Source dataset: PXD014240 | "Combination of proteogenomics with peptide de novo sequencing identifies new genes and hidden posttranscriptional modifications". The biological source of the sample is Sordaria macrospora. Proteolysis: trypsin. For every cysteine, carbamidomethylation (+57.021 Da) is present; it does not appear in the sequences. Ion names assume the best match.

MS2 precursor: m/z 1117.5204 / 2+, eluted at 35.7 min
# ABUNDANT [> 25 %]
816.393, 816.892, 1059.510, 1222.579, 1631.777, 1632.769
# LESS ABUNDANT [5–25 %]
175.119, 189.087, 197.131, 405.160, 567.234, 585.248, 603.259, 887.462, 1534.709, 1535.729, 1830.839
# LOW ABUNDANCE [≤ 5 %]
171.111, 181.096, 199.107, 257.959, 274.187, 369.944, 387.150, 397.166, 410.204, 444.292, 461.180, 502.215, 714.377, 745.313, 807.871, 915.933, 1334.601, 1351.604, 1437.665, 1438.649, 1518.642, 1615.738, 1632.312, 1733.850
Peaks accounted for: 1631.78 -> y(15), 816.39 -> y(15)^2, 1222.58 -> y(11), 1059.51 -> y(10), 887.46 -> y(8), 603.26 -> b(6), 405.16 -> b(4), 175.12 -> y(1), 1534.71 -> y(14), 189.09 -> b(2), 585.25 -> b(6)-18, 410.20 -> internal PPSQ, 1437.67 -> y(13), 199.11 -> internal PT, 274.19 -> y(2), 181.10 -> internal PT-18, 444.29 -> y(4), 807.87 -> y(15)-17^2, 502.22 -> b(5), 387.15 -> b(4)-18, 171.11 -> internal GI
Sequence: TSTDPTPPSQYGDNTNNGIVR
Estimated probability: 99%
Also possible: none in contention
Mods: none; Chemical formula: C92H144N28O37; Theoretical neutral mass: 2233.0247 Da; Precursor mass error: +0.7 ppm; Share of listed intensity explained: 46%; Specificity: one end was not made by the enzyme; Residues whose order the peaks leave open: T1-S2, T3-D4, S9-Q10, G12-D13, N14-N17, G18-I19